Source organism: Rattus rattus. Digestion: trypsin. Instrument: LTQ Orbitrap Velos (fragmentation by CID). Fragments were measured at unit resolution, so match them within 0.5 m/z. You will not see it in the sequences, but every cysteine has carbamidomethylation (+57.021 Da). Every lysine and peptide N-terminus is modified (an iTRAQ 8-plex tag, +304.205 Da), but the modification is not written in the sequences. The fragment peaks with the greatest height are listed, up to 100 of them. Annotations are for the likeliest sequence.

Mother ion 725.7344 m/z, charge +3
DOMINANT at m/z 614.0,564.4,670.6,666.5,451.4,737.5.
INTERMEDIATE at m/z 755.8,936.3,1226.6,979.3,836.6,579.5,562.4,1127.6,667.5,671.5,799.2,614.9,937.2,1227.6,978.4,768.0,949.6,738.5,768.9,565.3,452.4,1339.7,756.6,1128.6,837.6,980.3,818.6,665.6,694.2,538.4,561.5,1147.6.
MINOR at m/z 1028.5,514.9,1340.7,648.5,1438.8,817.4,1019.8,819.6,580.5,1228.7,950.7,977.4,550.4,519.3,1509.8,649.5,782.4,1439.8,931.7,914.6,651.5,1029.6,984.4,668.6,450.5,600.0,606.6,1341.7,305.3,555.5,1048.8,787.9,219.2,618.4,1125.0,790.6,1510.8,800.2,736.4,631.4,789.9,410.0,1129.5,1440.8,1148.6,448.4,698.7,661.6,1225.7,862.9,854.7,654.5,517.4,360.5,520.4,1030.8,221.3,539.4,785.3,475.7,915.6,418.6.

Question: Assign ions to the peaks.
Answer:
y1 451.4
y2 579.5
y3 666.5
y4 737.5
y5 836.6
y6 949.6
y7 1048.8
b1 452.4
b5 914.6
b6 1028.5
b7 1127.6
b7^2+ 564.4
b8 1226.6
b8^2+ 614.0
b9 1339.7
b9^2+ 670.6
b10 1438.8
b11 1509.8
b11^2+ 755.8
b12^2+ 799.2
y2-H2O 561.5
y2-NH3 562.4
y3-H2O 648.5
y5-H2O 818.6
y6-H2O 931.7
b7-H2O^2+ 555.5
y2 isotope 580.5
y3 isotope 667.5
y4 isotope 738.5
y5 isotope 837.6
b5 isotope 915.6
y6 isotope 950.7
b6 isotope 1029.6
b7 isotope 1128.6
b8 isotope 1227.6
b9 isotope 1340.7
b10 isotope 1439.8
b11 isotope 1510.8

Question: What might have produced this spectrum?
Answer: FDM(ox)AENVVIVASQK
Assignment confidence: near certain, 99%

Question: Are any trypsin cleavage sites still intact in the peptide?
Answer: No missed sites.

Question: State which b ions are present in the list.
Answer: b1, b5, b6, b7, b8, b9, b10, b11 and b12.